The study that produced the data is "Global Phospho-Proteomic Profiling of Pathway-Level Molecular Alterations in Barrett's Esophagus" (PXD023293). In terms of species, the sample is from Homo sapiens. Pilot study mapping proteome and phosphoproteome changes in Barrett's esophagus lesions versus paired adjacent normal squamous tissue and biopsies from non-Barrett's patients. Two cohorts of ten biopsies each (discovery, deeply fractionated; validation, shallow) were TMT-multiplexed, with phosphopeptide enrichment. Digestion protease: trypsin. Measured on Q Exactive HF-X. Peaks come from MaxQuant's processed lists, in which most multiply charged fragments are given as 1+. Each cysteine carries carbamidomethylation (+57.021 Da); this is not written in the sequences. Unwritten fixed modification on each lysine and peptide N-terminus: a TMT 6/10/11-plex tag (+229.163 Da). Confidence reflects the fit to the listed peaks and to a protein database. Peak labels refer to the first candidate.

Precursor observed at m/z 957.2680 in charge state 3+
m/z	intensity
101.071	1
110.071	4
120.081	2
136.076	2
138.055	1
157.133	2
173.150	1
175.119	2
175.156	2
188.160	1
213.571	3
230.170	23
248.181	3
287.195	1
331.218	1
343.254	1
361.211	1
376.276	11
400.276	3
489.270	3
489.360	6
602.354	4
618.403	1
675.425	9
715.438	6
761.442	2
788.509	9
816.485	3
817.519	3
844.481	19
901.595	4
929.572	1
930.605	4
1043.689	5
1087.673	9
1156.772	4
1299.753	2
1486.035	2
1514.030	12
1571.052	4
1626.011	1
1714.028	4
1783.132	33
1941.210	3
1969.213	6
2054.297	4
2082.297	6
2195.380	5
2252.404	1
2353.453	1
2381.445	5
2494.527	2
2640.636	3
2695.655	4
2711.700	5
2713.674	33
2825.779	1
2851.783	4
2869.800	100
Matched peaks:
- y1, 376.276
- y2, 489.360
- y3, 618.403
- y4, 675.425
- y5, 788.509
- y6, 901.595
- y7, 1087.673
- y9, 1299.753
- y11, 1714.028
- b1, 331.218
- b3, 817.519
- b4, 930.605
- b5, 1043.689
- b6, 1156.772
- b7, 1514.030
- b8, 1571.052
- b10, 1783.132
- b11, 1969.213
- b12, 2082.297
- b13, 2195.380
- b14, 2252.404
- b15, 2381.445
- b16, 2494.527
- a7, 1486.035
- a11, 1941.210
- a12, 2054.297
- a15, 2353.453
- p, 2869.800
- whole tag, 230.170
Proposed peptide: TKEILLKGPDWILGEIK - very strong, 99%
Modified residues: only the fixed ones
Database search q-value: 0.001
Organism: Homo sapiens
Observed mass: 2868.782 Da
Order not shown by the fragments: K2-E3, P9-D10